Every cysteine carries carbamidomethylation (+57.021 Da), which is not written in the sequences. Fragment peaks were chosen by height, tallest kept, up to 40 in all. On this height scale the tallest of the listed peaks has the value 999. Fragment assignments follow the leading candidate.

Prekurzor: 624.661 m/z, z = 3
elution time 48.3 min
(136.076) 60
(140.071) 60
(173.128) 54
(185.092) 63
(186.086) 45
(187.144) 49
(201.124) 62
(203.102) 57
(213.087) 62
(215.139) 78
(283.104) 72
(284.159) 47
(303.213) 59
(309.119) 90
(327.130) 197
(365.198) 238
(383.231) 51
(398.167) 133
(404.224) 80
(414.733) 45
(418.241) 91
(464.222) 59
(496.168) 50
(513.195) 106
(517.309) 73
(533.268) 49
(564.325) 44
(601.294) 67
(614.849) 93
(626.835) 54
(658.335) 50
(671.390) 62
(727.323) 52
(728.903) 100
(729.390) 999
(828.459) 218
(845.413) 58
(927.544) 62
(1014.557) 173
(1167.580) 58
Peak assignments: 303.213 [y2 +RK] | 418.241 [y3 +D] | 533.268 [y4 +D] | 729.390 [y6 +PV] | 365.198 [y6²⁺] | 828.459 [y7 +V] | 414.733 [y7²⁺] | 1014.557 [y9 +SV] | 564.325 [y10²⁺ +L] | 614.849 [y11²⁺ +T] | 671.390 [y12²⁺ +I] | 728.903 [y13²⁺ +D] | 213.087 [b2-H2O] | 327.130 [b3-H2O] | 398.167 [b4-H2O] | 513.195 [b5-H2O] | 727.323 [b7-H2O] | 203.102 [a2] | 173.128 [int(LS-CO)] | 186.086 [int(NA)] | 187.144 [int(IT-CO)] | 201.124 [int(LS)] | 215.139 [int(IT)] | 383.231 [int(SVVP)]
Plausible peptides:
1) ETNADITLSVVPVDDRK, probability 0.99
PTMs: none
Monoisotopic mass: 1870.9636 Da
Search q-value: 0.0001
Source protein: Glucose-1-phosphate adenylyltransferase (glgC, P52415)
Location: 151-167
Observed mass: 1870.961 Da

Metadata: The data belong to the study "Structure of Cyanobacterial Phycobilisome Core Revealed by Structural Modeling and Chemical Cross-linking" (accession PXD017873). Sample species: Synechocystis sp. PCC 6803 substr. GT-S. Sample details: treatment: BS3 chemical cross-linking. Cleavage enzyme: trypsin. Instrument used: Q Exactive HF.